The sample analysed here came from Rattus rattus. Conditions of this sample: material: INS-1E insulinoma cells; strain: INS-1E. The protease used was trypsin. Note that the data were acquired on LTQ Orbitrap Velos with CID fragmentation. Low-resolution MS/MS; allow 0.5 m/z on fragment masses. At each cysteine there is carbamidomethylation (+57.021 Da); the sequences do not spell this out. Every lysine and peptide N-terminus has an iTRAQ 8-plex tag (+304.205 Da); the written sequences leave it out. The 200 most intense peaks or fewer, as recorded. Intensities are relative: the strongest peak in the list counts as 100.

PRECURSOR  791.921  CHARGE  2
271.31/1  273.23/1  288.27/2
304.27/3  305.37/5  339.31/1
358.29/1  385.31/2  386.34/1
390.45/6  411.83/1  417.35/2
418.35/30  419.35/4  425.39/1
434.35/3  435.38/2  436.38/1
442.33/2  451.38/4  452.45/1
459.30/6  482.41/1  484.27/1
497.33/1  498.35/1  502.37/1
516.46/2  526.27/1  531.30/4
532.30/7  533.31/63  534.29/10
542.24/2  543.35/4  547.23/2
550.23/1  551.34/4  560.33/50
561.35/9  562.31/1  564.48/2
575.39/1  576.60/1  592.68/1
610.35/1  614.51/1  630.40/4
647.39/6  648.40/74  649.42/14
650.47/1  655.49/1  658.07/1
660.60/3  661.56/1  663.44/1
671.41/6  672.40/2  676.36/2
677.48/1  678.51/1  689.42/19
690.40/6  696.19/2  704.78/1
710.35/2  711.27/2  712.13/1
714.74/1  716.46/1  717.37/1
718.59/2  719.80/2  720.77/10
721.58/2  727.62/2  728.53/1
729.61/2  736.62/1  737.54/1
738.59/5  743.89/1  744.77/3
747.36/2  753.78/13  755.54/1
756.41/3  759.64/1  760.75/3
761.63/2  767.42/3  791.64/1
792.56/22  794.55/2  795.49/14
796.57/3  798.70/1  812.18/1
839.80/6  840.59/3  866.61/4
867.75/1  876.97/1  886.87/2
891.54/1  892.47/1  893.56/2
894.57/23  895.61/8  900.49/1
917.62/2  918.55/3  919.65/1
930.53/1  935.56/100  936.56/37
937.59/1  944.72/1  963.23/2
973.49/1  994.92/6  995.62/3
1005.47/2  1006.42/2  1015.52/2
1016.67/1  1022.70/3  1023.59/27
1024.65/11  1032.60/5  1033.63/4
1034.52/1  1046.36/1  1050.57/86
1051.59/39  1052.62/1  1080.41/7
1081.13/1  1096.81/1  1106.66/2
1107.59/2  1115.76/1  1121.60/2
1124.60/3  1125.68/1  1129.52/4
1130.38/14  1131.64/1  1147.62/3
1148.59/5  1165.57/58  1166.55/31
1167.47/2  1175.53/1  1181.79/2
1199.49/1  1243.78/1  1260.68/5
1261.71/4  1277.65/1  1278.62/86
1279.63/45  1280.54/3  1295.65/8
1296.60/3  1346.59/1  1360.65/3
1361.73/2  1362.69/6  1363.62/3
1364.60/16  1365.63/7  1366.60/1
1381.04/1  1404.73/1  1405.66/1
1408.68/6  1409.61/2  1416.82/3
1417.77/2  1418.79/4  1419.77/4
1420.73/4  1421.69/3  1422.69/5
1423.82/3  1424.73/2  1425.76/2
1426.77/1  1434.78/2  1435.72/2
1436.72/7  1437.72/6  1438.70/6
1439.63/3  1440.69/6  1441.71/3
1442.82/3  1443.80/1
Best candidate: LDDFVETGNIR (0.99)
Modifications: only the fixed ones; Molecular formula: C62[13C]7H111N18[15N]O23; Calculated mass: 1581.8305 Da; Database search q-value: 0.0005; Precursor neutral mass: 1581.827 Da; Order not fixed by the main ion series: none
Matched peaks: 385.31 [y3-NH3], 390.45 [a1], 418.35 [b1], 419.35 [b1 iso1], 459.30 [y4], 533.31 [b2], 534.29 [b2 iso1], 543.35 [y5-NH3], 560.33 [y5], 561.35 [y5 iso1], 630.40 [b3-H2O], 648.40 [b3], 649.42 [b3 iso1], 671.41 [y6-H2O], 689.42 [y6], 690.40 [y6 iso1], 767.42 [a4], 795.49 [b4], 796.57 [b4 iso1], 894.57 [b5], 895.61 [b5 iso1], 917.62 [y8-H2O], 918.55 [y8-NH3], 919.65 [y8-NH3 iso1], 935.56 [y8], 936.56 [y8 iso1], 995.62 [a6], 1005.47 [b6-H2O], 1006.42 [b6-H2O iso1], 1023.59 [b6], 1024.65 [b6 iso1], 1032.60 [y9-H2O], 1050.57 [y9], 1051.59 [y9 iso1], 1106.66 [b7-H2O], 1124.60 [b7], 1125.68 [b7 iso1], 1147.62 [y10-H2O], 1148.59 [y10-NH3], 1165.57 [y10], 1166.55 [y10 iso1], 1181.79 [b8], 1278.62 [b9-NH3], 1279.63 [b9-NH3 iso1], 1295.65 [b9], 1296.60 [b9 iso1], 1408.68 [b10], 1409.61 [b10 iso1]